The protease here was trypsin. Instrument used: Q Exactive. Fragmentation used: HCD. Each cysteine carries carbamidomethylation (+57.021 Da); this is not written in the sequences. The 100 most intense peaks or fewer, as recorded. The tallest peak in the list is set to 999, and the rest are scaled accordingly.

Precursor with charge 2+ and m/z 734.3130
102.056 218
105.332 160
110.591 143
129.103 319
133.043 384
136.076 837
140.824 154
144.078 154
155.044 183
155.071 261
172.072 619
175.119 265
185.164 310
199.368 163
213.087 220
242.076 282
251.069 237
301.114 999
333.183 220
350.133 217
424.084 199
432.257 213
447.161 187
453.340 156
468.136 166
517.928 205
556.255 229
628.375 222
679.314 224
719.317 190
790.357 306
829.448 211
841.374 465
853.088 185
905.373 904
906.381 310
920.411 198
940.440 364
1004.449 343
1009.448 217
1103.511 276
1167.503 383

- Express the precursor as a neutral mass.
  1466.611 Da, found by subtracting 1.00728 from the m/z and multiplying the difference by 2.

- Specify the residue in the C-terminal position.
  R, arginine.

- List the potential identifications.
  NGEYVDAYYM[+15.9949]AR
Posterior probability: 0.99

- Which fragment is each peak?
  175.12: y1, 556.26: y4, 719.32: y5, 790.36: y6, 1004.45: y8, 1167.50: y9, 172.07: b2, 301.11: b3, 1103.51: y9-CH4SO, 155.04: b2-NH3, 144.08: a2, 350.13: int(GEY), 102.06: immonium E, 136.08: immonium Y